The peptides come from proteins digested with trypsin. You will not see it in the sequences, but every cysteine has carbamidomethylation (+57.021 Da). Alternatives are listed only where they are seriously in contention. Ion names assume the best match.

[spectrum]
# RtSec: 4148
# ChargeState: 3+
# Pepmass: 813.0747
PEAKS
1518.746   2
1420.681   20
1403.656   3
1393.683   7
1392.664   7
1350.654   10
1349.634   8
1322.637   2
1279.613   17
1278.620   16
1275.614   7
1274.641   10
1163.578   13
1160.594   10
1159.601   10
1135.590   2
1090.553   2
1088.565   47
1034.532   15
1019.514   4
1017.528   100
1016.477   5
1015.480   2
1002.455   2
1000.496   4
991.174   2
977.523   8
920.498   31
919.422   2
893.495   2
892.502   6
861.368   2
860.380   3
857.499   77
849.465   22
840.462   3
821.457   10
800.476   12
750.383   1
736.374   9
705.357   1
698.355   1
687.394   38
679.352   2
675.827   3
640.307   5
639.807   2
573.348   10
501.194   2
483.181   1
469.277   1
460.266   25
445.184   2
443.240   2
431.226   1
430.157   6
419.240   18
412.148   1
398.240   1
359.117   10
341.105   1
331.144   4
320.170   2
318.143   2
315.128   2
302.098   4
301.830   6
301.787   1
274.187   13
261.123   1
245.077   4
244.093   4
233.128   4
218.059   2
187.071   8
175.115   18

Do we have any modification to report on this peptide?
No, none.

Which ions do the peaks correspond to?
ion	m/z
internal GE	187.071
internal CG	218.059
internal PY-CO	233.128
internal GGE	244.093
internal ED	245.077
internal PY	261.123
y2	274.187
internal GED	302.098
internal AGGE	315.128
internal PYG	318.143
internal YR	320.170
internal CGL	331.144
internal GGED	359.117
internal GLNL	398.240
b3	419.240
internal PYGL	431.226
y3-NH3	443.240
internal CGLN	445.184
y3	460.266
y4	573.348
b12^2	639.807
b5	679.352
y5	687.394
b6	736.374
y6	800.476
y7-NH3	840.462
b7	849.465
y7	857.499
a8	892.502
b8	920.498
b9	977.523
y8-NH3	1000.496
y8	1017.528
b10	1034.532
y9	1088.565
a11	1135.590
y10	1159.601
b11	1163.578
y11	1274.641
b12	1278.620
b12 13C	1279.613
b13	1349.634
y12	1403.656
b14	1420.681

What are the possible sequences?
VYRPYGLAGGEDAACGLNLWVR
Reliability: 99%